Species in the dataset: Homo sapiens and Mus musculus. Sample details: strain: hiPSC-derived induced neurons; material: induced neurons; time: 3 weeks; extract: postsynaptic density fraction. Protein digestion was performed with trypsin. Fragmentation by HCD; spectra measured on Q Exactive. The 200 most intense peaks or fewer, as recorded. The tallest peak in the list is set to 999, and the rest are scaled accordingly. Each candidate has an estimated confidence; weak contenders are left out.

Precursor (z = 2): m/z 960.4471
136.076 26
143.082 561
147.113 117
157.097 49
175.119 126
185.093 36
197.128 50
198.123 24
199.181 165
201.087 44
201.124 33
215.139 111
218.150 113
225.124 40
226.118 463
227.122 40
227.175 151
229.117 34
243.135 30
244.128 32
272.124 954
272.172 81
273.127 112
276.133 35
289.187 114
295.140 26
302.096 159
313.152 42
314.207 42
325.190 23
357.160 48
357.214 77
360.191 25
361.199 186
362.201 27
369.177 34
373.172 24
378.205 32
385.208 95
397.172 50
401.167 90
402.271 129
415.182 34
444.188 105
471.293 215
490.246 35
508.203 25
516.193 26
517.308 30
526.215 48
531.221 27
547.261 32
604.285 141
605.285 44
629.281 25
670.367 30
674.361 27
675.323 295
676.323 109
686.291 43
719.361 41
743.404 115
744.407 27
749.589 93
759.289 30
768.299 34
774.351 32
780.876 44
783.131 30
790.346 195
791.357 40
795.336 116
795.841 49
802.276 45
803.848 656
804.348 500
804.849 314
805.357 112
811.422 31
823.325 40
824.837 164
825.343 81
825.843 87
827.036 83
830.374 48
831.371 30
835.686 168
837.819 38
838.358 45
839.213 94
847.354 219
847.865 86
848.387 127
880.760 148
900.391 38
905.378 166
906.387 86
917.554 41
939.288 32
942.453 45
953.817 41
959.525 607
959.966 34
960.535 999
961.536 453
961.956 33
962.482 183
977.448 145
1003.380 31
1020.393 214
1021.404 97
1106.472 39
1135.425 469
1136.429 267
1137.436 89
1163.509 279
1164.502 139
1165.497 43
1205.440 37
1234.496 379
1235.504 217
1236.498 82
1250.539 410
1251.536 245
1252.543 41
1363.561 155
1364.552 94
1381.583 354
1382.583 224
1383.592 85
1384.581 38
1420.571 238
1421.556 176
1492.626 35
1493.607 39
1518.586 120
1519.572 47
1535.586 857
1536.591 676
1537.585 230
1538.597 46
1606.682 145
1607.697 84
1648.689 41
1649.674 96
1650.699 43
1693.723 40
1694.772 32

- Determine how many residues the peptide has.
  The peptide has 18 residues.

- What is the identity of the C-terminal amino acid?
  Lysine [K].

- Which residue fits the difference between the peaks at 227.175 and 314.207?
  Taking the difference yields 87.032, in agreement with serine (S), residue mass 87.032.

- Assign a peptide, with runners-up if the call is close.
  LLSPQMSGEEEDSDLAAK (confidence 99%)

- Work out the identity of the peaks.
  - 147.113: y1
- 199.181: a2
- 201.124: y2-NH3
- 218.150: y2
- 227.175: b2
- 289.187: y3
- 295.140: internal SPQ-H2O
- 313.152: internal SPQ
- 314.207: b3
- 357.160: internal PQM
- 402.271: y4
- 444.188: internal SPQM
- 670.367: b6
- 719.361: y7
- 795.336: y15-NH3²⁺
- 795.841: y15-NH3²⁺ 13C
- 803.848: y15²⁺
- 804.348: y15²⁺ 13C
- 804.849: y15²⁺ 13C2
- 805.357: y15²⁺ 13C3
- 838.358: y16-H2O²⁺
- 847.354: y16²⁺
- 848.387: y8
- 977.448: y9
- 1106.472: y10
- 1163.509: y11
- 1164.502: y11 13C
- 1165.497: y11 13C2
- 1250.539: y12
- 1251.536: y12 13C
- 1252.543: y12 13C2
- 1363.561: y13-H2O
- 1381.583: y13
- 1382.583: y13 13C
- 1383.592: y13 13C2
- 1492.626: y14-NH3
- 1606.682: y15
- 1607.697: y15 13C
- 1693.723: y16

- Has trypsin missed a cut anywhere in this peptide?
  No missed cleavages.

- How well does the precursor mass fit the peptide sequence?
  The theoretical value, m/z 960.4488, yields a relative error of -1.7 ppm.